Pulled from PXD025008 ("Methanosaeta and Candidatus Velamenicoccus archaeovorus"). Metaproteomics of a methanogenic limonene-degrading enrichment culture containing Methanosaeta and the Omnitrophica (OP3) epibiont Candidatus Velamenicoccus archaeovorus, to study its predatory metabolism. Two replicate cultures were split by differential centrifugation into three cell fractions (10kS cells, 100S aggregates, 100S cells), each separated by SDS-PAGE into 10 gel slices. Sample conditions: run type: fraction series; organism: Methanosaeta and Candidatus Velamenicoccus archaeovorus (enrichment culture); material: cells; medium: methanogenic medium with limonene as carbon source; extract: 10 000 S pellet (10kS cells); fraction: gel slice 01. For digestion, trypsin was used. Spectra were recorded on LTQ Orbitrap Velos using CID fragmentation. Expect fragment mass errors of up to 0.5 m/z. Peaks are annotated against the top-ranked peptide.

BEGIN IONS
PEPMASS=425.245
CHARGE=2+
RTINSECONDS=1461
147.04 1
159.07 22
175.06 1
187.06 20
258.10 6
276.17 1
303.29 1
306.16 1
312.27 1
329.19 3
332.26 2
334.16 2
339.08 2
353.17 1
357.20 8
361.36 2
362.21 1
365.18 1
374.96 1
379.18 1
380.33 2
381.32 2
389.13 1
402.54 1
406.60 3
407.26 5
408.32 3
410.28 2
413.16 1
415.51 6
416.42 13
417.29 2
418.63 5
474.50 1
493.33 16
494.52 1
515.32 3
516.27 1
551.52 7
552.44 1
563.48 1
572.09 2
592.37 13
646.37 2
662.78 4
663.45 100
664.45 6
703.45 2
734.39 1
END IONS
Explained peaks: 493.33 (y4) | 592.37 (y5 +V) | 663.45 (y6 +A) | 332.26 (y6^2) | 187.06 (b2 +SV) | 357.20 (b4 +AV) | 703.45 (b7 +AFQ) | 159.07 (a2) | 329.19 (a4) | 416.42 (precursor-18^2) | 494.52 (y4 isotope) | 664.45 (y6 isotope)
Candidate sequences: {"SVAVAFQK": 0.98}
Mods: none | Theoretical neutral mass: 848.4756 Da | Explained intensity: 72% | Bond coverage: 4 of 7 | Order taken from the database: S1-V2, A5-Q7